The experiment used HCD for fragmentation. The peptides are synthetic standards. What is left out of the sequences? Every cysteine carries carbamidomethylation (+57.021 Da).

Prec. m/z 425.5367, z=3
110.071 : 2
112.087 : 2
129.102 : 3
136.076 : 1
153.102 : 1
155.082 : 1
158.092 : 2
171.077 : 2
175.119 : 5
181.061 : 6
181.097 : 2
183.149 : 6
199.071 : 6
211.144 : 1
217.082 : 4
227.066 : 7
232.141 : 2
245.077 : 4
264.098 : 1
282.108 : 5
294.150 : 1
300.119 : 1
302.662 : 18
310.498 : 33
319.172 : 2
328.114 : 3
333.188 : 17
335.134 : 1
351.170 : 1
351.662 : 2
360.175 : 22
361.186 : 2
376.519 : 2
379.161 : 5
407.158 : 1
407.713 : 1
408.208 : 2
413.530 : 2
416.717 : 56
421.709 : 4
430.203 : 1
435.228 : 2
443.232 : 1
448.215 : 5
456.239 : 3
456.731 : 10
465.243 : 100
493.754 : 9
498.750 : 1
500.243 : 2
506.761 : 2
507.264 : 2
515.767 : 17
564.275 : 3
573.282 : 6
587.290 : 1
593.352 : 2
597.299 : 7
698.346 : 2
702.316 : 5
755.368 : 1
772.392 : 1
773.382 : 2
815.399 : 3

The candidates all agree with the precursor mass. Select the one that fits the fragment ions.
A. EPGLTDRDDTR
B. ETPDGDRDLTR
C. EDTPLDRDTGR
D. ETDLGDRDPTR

C.

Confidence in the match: 99%
Labelled peaks: {"112.09": "immonium R-NH3", "158.09": "y1-NH3", "175.12": "y1", "183.15": "internal PL-CO", "211.14": "internal PL", "217.08": "a2", "227.07": "b2-H2O", "232.14": "y2", "245.08": "b2", "294.15": "y5-NH3^2", "302.66": "y5^2", "310.50": "y8^3", "328.11": "b3-H2O", "333.19": "y3", "351.17": "y6-H2O^2", "351.66": "y6-NH3^2", "360.18": "y6^2", "407.71": "y7-H2O^2", "408.21": "y7-NH3^2", "416.72": "y7^2", "430.20": "y4-H2O", "448.22": "y4", "456.24": "y8-H2O^2", "456.73": "y8-NH3^2", "465.24": "y8^2", "500.24": "internal LDRD", "506.76": "y9-H2O^2", "507.26": "y9-H2O^2 iso1", "515.77": "y9^2", "564.28": "y10-H2O^2", "573.28": "y10^2", "587.29": "y5-NH3", "597.30": "internal PLDRD", "698.35": "internal PLDRDT", "702.32": "y6-NH3", "815.40": "y7-NH3"}